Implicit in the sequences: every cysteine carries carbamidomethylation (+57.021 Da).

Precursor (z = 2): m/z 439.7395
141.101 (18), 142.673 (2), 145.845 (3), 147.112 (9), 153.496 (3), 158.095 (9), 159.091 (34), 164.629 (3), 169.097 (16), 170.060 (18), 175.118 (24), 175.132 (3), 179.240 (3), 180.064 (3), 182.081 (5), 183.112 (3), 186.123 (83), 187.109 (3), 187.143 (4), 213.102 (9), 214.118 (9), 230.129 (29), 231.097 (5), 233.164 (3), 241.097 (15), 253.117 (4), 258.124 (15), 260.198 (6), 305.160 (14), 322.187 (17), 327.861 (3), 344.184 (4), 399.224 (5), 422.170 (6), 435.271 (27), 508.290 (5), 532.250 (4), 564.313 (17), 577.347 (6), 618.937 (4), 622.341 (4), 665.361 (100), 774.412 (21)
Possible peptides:
- NVTELFR (confidence 99%)
Theoretical neutral mass: 877.4658 Da
Precursor mass error: -1.5 ppm
Bond coverage: 5 of 6
What each peak is: y1 = 175.118; a2 = 186.123; b2 = 214.118; TE internal = 231.097; y2-NH3 = 305.160; y2 = 322.187; TEL internal = 344.184; y3 = 435.271; y4 = 564.313; y5 = 665.361

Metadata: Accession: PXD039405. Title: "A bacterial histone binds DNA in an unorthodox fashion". Conditions of this sample: organism: Bdellovibrio bacteriovorus; material: cells; extract: whole cell extract; method: Q Exactive, HCD, 120 min gradient. The digest was prepared with trypsin. The peptide ions were fragmented by HCD.